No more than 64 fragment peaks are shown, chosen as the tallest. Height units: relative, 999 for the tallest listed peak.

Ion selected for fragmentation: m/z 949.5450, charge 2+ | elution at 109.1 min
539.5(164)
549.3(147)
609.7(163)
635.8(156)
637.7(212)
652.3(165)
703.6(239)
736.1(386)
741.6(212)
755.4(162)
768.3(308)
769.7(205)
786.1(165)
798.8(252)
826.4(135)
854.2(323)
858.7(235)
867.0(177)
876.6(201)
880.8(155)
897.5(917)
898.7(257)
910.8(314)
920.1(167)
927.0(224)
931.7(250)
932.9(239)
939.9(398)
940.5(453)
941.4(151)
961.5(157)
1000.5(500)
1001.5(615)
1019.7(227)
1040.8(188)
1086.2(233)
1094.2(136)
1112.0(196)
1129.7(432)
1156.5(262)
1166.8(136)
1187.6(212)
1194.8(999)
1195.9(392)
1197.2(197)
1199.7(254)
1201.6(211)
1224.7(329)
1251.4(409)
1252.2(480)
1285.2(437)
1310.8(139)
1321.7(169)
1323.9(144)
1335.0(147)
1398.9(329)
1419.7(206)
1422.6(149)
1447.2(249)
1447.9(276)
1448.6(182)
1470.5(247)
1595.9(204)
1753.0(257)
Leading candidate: NTLVALREPSLGPVFGVK with an M+1 precursor - fair, 65%; or N(deam)TLVALREPSLGPVFGVK - speculative, 10%
The extra dalton could be deamidation or an isotope peak.
Annotated peaks (top candidate): 549.3 y5; 703.6 y7; 1000.5 y10; 1129.7 y11; 1398.9 y13; 768.3 b7; 897.5 b8; 1194.8 b11; 1447.9 b14; 940.5 precursor-H2O++; 1195.9 b11 M+1

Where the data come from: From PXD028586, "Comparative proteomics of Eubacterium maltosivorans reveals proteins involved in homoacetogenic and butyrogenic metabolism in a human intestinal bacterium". Species: Eubacterium maltosivorans. The sample: material: cells; time: late exponential phase. The proteins were cleaved with trypsin. MS/MS on LTQ Orbitrap, fragmentation by CID. Fragments were measured at unit resolution, so match them within 0.5 m/z.